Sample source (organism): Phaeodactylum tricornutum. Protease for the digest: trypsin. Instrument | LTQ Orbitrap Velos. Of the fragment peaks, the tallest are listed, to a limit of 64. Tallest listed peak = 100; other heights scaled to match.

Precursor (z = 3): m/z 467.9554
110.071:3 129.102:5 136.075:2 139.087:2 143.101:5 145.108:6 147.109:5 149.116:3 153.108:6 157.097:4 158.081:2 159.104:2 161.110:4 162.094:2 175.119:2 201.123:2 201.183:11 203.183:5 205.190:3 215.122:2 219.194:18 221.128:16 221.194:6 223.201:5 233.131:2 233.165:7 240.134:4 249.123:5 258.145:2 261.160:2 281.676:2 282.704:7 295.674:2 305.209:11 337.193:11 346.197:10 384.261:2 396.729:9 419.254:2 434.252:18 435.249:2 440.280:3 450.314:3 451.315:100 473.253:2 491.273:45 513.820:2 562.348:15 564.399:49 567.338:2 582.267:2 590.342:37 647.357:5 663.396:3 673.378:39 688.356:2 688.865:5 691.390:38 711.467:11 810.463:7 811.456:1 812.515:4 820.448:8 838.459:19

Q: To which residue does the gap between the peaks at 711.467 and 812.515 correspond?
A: A difference of 101.048 is observed; it matches threonine (T), residue mass 101.048.

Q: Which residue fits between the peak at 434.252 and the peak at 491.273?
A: It works out to 57.021, which fits glycine (G) (residue mass 57.021).

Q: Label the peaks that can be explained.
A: {"451.32": "y1", "564.40": "y2", "491.27": "b2", "673.38": "b4-H2O", "691.39": "b4", "590.34": "b3", "838.46": "b5", "434.25": "b1", "221.13": "internal-TF-CO", "562.35": "a3", "305.21": "cleaved tag", "711.47": "y3", "820.45": "b5-H2O", "233.17": "internal-FL-CO", "810.46": "a5", "282.70": "y2(2+)", "249.12": "internal-TF", "129.10": "internal-GV-CO", "812.52": "y4", "240.13": "internal-GVT-H2O", "157.10": "internal-GV", "663.40": "a4", "258.15": "internal-GVT", "261.16": "internal-FL", "201.12": "internal-VT"}

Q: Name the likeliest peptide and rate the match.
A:
1. (itraq8)-EGVTFLK(itraq8) (99%)